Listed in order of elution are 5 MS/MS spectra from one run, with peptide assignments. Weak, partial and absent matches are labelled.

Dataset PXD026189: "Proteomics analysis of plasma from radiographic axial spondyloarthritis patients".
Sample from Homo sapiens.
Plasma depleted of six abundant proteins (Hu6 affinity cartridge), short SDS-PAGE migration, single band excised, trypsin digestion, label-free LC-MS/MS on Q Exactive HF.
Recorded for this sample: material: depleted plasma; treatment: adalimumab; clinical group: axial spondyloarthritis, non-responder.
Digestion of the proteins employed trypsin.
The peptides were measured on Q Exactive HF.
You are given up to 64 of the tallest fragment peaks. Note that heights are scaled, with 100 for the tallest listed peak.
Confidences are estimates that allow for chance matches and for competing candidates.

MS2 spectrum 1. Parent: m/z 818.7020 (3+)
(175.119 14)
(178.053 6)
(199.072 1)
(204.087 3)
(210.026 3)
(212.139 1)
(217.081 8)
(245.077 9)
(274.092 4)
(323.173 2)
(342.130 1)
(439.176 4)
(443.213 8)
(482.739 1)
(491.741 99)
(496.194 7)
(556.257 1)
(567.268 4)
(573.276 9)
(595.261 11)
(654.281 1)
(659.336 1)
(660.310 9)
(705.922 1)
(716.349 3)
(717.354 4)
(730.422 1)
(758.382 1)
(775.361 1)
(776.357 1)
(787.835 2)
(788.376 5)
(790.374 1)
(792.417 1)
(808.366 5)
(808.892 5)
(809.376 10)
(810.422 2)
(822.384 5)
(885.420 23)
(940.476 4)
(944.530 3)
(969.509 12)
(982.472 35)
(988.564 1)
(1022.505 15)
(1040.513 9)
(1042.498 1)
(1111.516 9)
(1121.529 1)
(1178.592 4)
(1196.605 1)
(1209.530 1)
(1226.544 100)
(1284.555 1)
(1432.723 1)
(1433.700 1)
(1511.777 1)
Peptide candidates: no reliable match

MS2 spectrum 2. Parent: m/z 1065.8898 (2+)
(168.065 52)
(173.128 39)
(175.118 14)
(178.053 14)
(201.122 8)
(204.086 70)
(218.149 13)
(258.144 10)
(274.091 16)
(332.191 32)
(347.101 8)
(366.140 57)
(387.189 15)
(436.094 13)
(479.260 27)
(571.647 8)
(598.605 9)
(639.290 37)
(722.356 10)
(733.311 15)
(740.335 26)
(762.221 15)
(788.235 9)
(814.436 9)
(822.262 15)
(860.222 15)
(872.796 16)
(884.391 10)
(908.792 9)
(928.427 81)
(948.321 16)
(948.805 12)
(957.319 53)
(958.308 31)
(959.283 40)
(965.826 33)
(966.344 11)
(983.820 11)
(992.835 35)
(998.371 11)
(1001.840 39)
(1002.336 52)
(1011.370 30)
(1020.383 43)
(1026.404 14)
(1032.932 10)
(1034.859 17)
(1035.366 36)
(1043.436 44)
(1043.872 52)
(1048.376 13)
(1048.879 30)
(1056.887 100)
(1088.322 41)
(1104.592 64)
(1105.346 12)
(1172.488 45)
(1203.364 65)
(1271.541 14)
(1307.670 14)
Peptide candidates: {"SLGEC(+57.02)C(+57.02)DVEDSTTC(+57.02)FNAK, carrying a calcium ion in place of two protons (+37.947 Da) at an undetermined site": "90%"}
Species: Homo sapiens
Peak annotations:
(168.065 52) <unknown>
(173.128 39) <a2>
(175.118 14) <unknown>
(178.053 14) <unknown>
(201.122 8) <b2>
(204.086 70) <unknown>
(218.149 13) <y2>
(258.144 10) <b3>
(274.091 16) <unknown>
(332.191 32) <y3>
(347.101 8) <internal-GEC(+57.02)>
(366.140 57) <unknown>
(387.189 15) <b4>
(436.094 13) <unknown>
(479.260 27) <y4>
(571.647 8) <unknown>
(598.605 9) <unknown>
(639.290 37) <y5>
(722.356 10) <unknown>
(733.311 15) <unknown>
(740.335 26) <y6>
(762.221 15) <unknown>
(788.235 9) <unknown>
(814.436 9) <unknown>
(822.262 15) <unknown>
(860.222 15) <b7>
(872.796 16) <y14²⁺>
(884.391 10) <unknown>
(908.792 9) <unknown>
(928.427 81) <y8>
(948.321 16) <unknown>
(948.805 12) <unknown>
(957.319 53) <y16-NH3²⁺>
(958.308 31) <unknown>
(959.283 40) <b8>
(965.826 33) <y16²⁺>
(966.344 11) <unknown>
(983.820 11) <unknown>
(992.835 35) <unknown>
(998.371 11) <unknown>
(1001.840 39) <unknown>
(1002.336 52) <unknown>
(1011.370 30) <unknown>
(1020.383 43) <unknown>
(1026.404 14) <y9-NH3>
(1032.932 10) <unknown>
(1034.859 17) <unknown>
(1035.366 36) <unknown>
(1043.436 44) <y9>
(1043.872 52) <unknown>
(1048.376 13) <unknown>
(1048.879 30) <unknown>
(1056.887 100) <precursor-H2O²⁺>
(1088.322 41) <b9>
(1104.592 64) <unknown>
(1105.346 12) <unknown>
(1172.488 45) <y10>
(1203.364 65) <b10>
(1271.541 14) <y11>
(1307.670 14) <unknown>

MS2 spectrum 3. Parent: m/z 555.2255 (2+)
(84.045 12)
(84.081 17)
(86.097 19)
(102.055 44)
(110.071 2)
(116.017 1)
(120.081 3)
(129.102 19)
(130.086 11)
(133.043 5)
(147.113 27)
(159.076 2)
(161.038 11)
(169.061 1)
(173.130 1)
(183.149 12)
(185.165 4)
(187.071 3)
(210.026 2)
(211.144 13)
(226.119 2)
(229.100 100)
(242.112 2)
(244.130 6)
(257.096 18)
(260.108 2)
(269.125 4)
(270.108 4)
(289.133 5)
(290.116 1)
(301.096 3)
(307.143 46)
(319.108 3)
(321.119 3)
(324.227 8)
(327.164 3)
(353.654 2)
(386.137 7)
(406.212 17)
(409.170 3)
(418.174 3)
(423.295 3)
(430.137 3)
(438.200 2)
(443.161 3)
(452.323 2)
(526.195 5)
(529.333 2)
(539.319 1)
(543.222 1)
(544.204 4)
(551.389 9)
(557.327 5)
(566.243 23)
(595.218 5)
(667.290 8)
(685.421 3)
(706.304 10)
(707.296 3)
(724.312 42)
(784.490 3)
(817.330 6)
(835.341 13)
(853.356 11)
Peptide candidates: {"C(+39.99)IEGTC(+57.02)VC(+57.02)K": "75%"}
Peak annotations:
(84.045 12) <immonium E-H2O>
(84.081 17) <immonium K-NH3>
(86.097 19) <immonium L/I>
(102.055 44) <immonium E>
(110.071 2) <unknown>
(116.017 1) <a1>
(120.081 3) <unknown>
(129.102 19) <y1-H2O>
(130.086 11) <y1-NH3>
(133.043 5) <immonium C(cam)>
(147.113 27) <y1>
(159.076 2) <internal-GT>
(161.038 11) <unknown>
(169.061 1) <internal-EG-H2O>
(173.130 1) <unknown>
(183.149 12) <unknown>
(185.165 4) <unknown>
(187.071 3) <internal-EG>
(210.026 2) <unknown>
(211.144 13) <unknown>
(226.119 2) <unknown>
(229.100 100) <a2>
(242.112 2) <unknown>
(244.130 6) <unknown>
(257.096 18) <b2>
(260.108 2) <internal-C(+57.02)V>
(269.125 4) <unknown>
(270.108 4) <unknown>
(289.133 5) <y2-H2O>
(290.116 1) <y2-NH3>
(301.096 3) <internal-GTC(+57.02)-H2O>
(307.143 46) <y2>
(319.108 3) <internal-GTC(+57.02)>
(321.119 3) <unknown>
(324.227 8) <unknown>
(327.164 3) <unknown>
(353.654 2) <y6-H2O²⁺>
(386.137 7) <b3>
(406.212 17) <y3>
(409.170 3) <unknown>
(418.174 3) <y7-H2O²⁺>
(423.295 3) <unknown>
(430.137 3) <unknown>
(438.200 2) <unknown>
(443.161 3) <b4>
(452.323 2) <unknown>
(526.195 5) <b5-H2O>
(529.333 2) <unknown>
(539.319 1) <unknown>
(543.222 1) <unknown>
(544.204 4) <b5>
(551.389 9) <unknown>
(557.327 5) <unknown>
(566.243 23) <y4>
(595.218 5) <unknown>
(667.290 8) <y5>
(685.421 3) <unknown>
(706.304 10) <y6-H2O>
(707.296 3) <unknown>
(724.312 42) <y6>
(784.490 3) <unknown>
(817.330 6) <unknown>
(835.341 13) <y7-H2O>
(853.356 11) <y7>

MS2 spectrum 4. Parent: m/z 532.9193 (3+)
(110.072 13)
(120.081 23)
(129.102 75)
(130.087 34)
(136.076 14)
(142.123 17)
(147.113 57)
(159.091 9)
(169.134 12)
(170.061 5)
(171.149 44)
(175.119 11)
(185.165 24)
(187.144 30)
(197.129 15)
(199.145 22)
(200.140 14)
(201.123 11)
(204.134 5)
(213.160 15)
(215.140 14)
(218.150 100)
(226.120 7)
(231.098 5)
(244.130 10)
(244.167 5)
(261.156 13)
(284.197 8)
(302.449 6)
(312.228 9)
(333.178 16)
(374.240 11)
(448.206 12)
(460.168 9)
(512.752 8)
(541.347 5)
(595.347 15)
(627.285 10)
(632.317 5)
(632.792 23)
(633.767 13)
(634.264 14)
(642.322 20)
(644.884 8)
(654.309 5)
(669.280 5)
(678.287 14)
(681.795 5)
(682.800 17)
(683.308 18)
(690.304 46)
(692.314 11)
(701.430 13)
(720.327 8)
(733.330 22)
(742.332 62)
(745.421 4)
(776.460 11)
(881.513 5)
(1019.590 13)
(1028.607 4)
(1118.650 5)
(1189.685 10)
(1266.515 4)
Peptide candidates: {"ITENDIQIALDDAK with a calcium ion in place of two protons (+37.947 Da) (unlocalised)": "90%"}
Species: Homo sapiens
Peak annotations:
(110.072 13) <unknown>
(120.081 23) <unknown>
(129.102 75) <y1-H2O>
(130.087 34) <y1-NH3>
(136.076 14) <unknown>
(142.123 17) <unknown>
(147.113 57) <y1>
(159.091 9) <unknown>
(169.134 12) <unknown>
(170.061 5) <unknown>
(171.149 44) <unknown>
(175.119 11) <unknown>
(185.165 24) <unknown>
(187.144 30) <a2>
(197.129 15) <b2-H2O>
(199.145 22) <unknown>
(200.140 14) <y2-H2O>
(201.123 11) <y2-NH3>
(204.134 5) <unknown>
(213.160 15) <unknown>
(215.140 14) <b2>
(218.150 100) <y2>
(226.120 7) <unknown>
(231.098 5) <unknown>
(244.130 10) <unknown>
(244.167 5) <unknown>
(261.156 13) <unknown>
(284.197 8) <unknown>
(302.449 6) <unknown>
(312.228 9) <unknown>
(333.178 16) <y3>
(374.240 11) <unknown>
(448.206 12) <y4>
(460.168 9) <unknown>
(512.752 8) <unknown>
(541.347 5) <unknown>
(595.347 15) <unknown>
(627.285 10) <y11²⁺>
(632.317 5) <y6>
(632.792 23) <unknown>
(633.767 13) <unknown>
(634.264 14) <unknown>
(642.322 20) <unknown>
(644.884 8) <unknown>
(654.309 5) <unknown>
(669.280 5) <unknown>
(678.287 14) <unknown>
(681.795 5) <unknown>
(682.800 17) <y12-H2O²⁺>
(683.308 18) <y12-NH3²⁺>
(690.304 46) <unknown>
(692.314 11) <unknown>
(701.430 13) <unknown>
(720.327 8) <unknown>
(733.330 22) <y13-H2O²⁺>
(742.332 62) <y13²⁺>
(745.421 4) <y7>
(776.460 11) <unknown>
(881.513 5) <unknown>
(1019.590 13) <unknown>
(1028.607 4) <unknown>
(1118.650 5) <unknown>
(1189.685 10) <unknown>
(1266.515 4) <unknown>

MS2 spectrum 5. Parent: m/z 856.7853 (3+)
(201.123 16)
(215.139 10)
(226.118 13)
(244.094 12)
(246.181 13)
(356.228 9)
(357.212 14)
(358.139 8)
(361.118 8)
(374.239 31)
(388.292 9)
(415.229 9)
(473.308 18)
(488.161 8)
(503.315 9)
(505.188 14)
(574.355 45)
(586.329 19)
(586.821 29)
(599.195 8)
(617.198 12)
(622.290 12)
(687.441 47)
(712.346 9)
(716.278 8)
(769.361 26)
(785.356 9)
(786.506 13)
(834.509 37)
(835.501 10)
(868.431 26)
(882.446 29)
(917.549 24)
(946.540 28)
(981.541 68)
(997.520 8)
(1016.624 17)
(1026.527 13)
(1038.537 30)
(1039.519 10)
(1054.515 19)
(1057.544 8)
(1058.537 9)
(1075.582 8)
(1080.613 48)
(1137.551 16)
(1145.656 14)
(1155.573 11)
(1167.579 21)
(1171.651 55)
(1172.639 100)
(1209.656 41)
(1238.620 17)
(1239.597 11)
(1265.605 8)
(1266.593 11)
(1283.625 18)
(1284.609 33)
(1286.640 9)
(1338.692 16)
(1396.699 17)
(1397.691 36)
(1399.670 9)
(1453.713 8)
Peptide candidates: {"SITC(+57.02)IHGVWTQLPQ(+0.98)C(+57.02)VAIDKLK": "70%", "SITC(+57.02)IHGVWTQLPQC(+57.02)VAIDKLK via the M+1 peak": "25%"}
Species: Homo sapiens
Peak annotations, taking the likeliest candidate:
(201.123 16) <b2>
(215.139 10) <unknown>
(226.118 13) <unknown>
(244.094 12) <unknown>
(246.181 13) <unknown>
(356.228 9) <unknown>
(357.212 14) <internal-IDK>
(358.139 8) <unknown>
(361.118 8) <unknown>
(374.239 31) <unknown>
(388.292 9) <y3>
(415.229 9) <unknown>
(473.308 18) <unknown>
(488.161 8) <unknown>
(503.315 9) <y4>
(505.188 14) <unknown>
(574.355 45) <unknown>
(586.329 19) <unknown>
(586.821 29) <y10²⁺>
(599.195 8) <unknown>
(617.198 12) <unknown>
(622.290 12) <unknown>
(687.441 47) <y6>
(712.346 9) <b6>
(716.278 8) <unknown>
(769.361 26) <b7>
(785.356 9) <unknown>
(786.506 13) <y7>
(834.509 37) <unknown>
(835.501 10) <unknown>
(868.431 26) <b8>
(882.446 29) <unknown>
(917.549 24) <unknown>
(946.540 28) <y8>
(981.541 68) <unknown>
(997.520 8) <y17²⁺>
(1016.624 17) <unknown>
(1026.527 13) <unknown>
(1038.537 30) <unknown>
(1039.519 10) <unknown>
(1054.515 19) <b9>
(1057.544 8) <unknown>
(1058.537 9) <y9-NH3>
(1075.582 8) <y9>
(1080.613 48) <unknown>
(1137.551 16) <b10-H2O>
(1145.656 14) <unknown>
(1155.573 11) <b10>
(1167.579 21) <unknown>
(1171.651 55) <unknown>
(1172.639 100) <y10>
(1209.656 41) <unknown>
(1238.620 17) <unknown>
(1239.597 11) <unknown>
(1265.605 8) <b11-H2O>
(1266.593 11) <b11-NH3>
(1283.625 18) <b11>
(1284.609 33) <unknown>
(1286.640 9) <unknown>
(1338.692 16) <unknown>
(1396.699 17) <b12>
(1397.691 36) <unknown>
(1399.670 9) <unknown>
(1453.713 8) <unknown>